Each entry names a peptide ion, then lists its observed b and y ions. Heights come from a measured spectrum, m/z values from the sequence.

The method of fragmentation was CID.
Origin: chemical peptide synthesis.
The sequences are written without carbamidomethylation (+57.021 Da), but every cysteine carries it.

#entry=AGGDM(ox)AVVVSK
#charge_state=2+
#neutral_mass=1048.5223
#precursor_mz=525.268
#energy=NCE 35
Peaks
• 186.0873;2 <b3>
• 234.1448;58 <y2>
• 301.1143;14 <b4>
• 301.6972;2 <y6(2+)>
• 333.2133;73 <y3>
• 375.2149;12 <y7(2+)>
• 432.2816;100 <y4>
• 448.1497;10 <b5>
• 461.2391;54 <y9(2+)>
• 489.7499;57 <y10(2+)>
• 519.1868;2 <b6>
• 531.3501;20 <y5>
• 602.3872;43 <y6>
• 618.2552;40 <b7>
• 717.3236;44 <b8>
• 749.4226;36 <y7>
• 816.3920;63 <b9>
• 864.4495;8 <y8>
• 903.4241;8 <b10>
• 921.4710;14 <y9>
• 978.4924;4 <y10>
//

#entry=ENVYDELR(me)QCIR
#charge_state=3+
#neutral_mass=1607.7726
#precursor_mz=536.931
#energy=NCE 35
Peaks
• 244.0928;1 <b2>
• 288.2030;1 <y2>
• 343.1612;1 <b3>
• 373.7081;10 <y5(2+)>
• 430.2502;11 <y6(2+)>
• 448.2337;1 <y3>
• 494.7715;16 <y7(2+)>
• 552.2849;60 <y8(2+)>
• 576.2922;7 <y4>
• 633.8166;100 <y9(2+)>
• 683.3508;17 <y10(2+)>
//

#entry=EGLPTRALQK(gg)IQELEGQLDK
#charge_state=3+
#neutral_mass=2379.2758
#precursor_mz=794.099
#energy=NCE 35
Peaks
• 262.1397;7 <y2>
• 300.1554;5 <b3>
• 375.2238;13 <y3>
• 397.2082;1 <b4>
• 419.7427;1 <b8(2+)>
• 466.2402;5 <y8(2+)>
• 483.7720;3 <b9(2+)>
• 498.2558;6 <b5>
• 503.2824;9 <y4>
• 530.2695;4 <y9(2+)>
• 560.3038;72 <y5>
• 586.8115;5 <y10(2+)>
• 604.8409;13 <b10(2+)>
• 654.3569;7 <b6>
• 661.3830;47 <b11(2+)>
• 689.3464;59 <y6>
• 707.8804;21 <y11(2+)>
• 725.3940;45 <b7>
• 771.9097;8 <y12(2+)>
• 802.4305;37 <y7>
• 828.4518;8 <y13(2+)>
• 838.4781;46 <b8>
• 846.4756;22 <b14(2+)>
• 863.9703;4 <y14(2+)>
• 910.9969;51 <b15(2+)>
• 931.4731;74 <y8>
• 939.5076;13 <b16(2+)>
• 942.0209;6 <y15(2+)>
• 966.5367;62 <b9>
• 992.5447;2 <y16(2+)>
• 1003.5369;22 <b17(2+)>
• 1041.0712;43 <y17(2+)>
• 1059.5317;100 <y9>
• 1097.6132;3 <y18(2+)>
• 1117.5924;11 <b19(2+)>
• 1126.1239;3 <y19(2+)>
• 1172.6157;21 <y10>
• 1208.6746;4 <b10>
• 1321.7587;8 <b11>
• 1414.7537;4 <y11>
//

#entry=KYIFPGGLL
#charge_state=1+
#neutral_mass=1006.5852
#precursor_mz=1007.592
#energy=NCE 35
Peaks
• 359.2289;2 <y4>
• 405.2496;1 <b3>
• 456.2816;84 <y5>
• 552.3181;66 <b4>
• 603.3501;64 <y6>
• 649.3708;4 <b5>
• 706.3923;6 <b6>
• 716.4341;5 <y7>
• 763.4138;19 <b7>
• 876.4978;100 <b8>
• 879.4974;10 <y8>
//

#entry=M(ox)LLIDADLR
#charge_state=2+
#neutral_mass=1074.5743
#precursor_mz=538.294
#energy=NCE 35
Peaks
• 175.1190;2 <y1>
• 261.1267;40 <b2>
• 288.2030;35 <y2>
• 374.2108;74 <b3>
• 403.2299;5 <y3>
• 408.2347;1 <y7(2+)>
• 474.2671;14 <y4>
• 487.2949;20 <b4>
• 589.2940;55 <y5>
• 602.3218;7 <b5>
• 673.3589;3 <b6>
• 702.3781;100 <y6>
• 788.3859;19 <b7>
• 815.4622;60 <y7>
• 901.4699;1 <b8>
• 928.5462;2 <y8>
//

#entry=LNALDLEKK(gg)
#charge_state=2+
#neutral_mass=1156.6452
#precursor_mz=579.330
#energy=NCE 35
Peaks
• 228.1343;32 <b2>
• 261.1557;14 <y1>
• 299.1714;47 <b3>
• 389.2507;19 <y2>
• 412.2554;11 <b4>
• 430.2478;1 <y6(2+)>
• 465.7664;8 <y7(2+)>
• 518.2933;30 <y3>
• 522.7878;34 <y8(2+)>
• 527.2824;17 <b5>
• 631.3774;37 <y4>
• 640.3665;8 <b6>
• 746.4043;100 <y5>
• 769.4091;10 <b7>
• 859.4883;42 <y6>
• 897.5040;7 <b8>
• 930.5255;45 <y7>
• 1044.5684;3 <y8>
//

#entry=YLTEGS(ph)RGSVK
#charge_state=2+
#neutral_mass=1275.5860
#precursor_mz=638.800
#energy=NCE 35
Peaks
• 246.1812;15 <y2>
• 273.6715;4 <y5(2+)>
• 277.1547;33 <b2>
• 333.2133;12 <y3>
• 357.1707;4 <y6(2+)>
• 378.2024;11 <b3>
• 385.6815;5 <y7(2+)>
• 390.2347;16 <y4>
• 444.1866;4 <b7(2+)>
• 450.2028;11 <y8(2+)>
• 472.6973;4 <b8(2+)>
• 500.7266;100 <y9(2+)>
• 507.2449;25 <b4>
• 516.2133;23 <b9(2+)>
• 546.3358;57 <y5>
• 557.2686;33 <y10(2+)>
• 564.2664;14 <b5>
• 565.7476;19 <b10(2+)>
• 713.3342;7 <y6>
• 731.2648;2 <b6>
• 770.3557;31 <y7>
• 887.3658;12 <b7>
• 899.3983;15 <y8>
• 944.3873;12 <b8>
• 1000.4459;45 <y9>
• 1031.4193;7 <b9>
• 1113.5300;8 <y10>
• 1130.4878;41 <b10>
//